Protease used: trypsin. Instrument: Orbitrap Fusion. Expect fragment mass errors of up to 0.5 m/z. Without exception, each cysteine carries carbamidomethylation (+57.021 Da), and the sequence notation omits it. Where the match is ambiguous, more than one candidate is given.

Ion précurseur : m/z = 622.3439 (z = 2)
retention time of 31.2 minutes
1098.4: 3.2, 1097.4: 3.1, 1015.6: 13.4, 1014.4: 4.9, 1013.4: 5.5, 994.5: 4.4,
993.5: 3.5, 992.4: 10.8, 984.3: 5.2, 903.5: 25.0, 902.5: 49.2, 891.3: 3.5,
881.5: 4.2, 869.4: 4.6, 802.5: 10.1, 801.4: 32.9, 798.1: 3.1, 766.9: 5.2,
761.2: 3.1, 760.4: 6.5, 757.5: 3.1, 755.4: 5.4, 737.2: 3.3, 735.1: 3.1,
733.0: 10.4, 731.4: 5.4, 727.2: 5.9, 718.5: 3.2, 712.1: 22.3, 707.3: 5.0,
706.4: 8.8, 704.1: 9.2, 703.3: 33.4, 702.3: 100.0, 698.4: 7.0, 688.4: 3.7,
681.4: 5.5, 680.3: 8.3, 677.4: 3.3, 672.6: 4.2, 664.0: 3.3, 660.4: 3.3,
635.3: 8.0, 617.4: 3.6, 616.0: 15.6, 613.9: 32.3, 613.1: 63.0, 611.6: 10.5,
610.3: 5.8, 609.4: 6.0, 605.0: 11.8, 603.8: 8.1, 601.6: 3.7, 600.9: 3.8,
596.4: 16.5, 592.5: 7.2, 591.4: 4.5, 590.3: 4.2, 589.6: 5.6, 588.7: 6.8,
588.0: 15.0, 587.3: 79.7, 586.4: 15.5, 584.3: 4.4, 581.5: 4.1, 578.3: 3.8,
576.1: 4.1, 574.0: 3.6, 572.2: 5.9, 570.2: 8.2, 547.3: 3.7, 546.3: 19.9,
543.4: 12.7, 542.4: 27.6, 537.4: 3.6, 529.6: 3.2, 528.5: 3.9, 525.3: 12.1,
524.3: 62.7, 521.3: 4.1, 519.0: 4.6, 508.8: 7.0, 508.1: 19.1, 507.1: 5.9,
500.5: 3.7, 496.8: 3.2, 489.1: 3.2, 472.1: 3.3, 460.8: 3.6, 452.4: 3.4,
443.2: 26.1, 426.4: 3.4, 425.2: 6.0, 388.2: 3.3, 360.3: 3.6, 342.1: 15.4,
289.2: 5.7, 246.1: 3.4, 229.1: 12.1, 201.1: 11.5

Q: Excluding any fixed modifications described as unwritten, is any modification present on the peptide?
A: Modifications to report: none.

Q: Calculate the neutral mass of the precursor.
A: 1242.673 Da, from (m/z − 1.00728) × 2.

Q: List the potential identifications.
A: {"DLLTVPTDEIK": "99%"}

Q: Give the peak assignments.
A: 201.1 a2, 229.1 b2, 342.1 b3, 425.2 b4-H2O, 443.2 b4, 524.3 b5-H2O, 525.3 b5-H2O isotope, 542.4 b5, 543.4 b5 isotope, 613.1 parent-H2O 2+, 702.3 y6, 703.3 y6 isotope, 801.4 y7, 802.5 y7 isotope, 902.5 y8, 903.5 y8 isotope, 1015.6 y9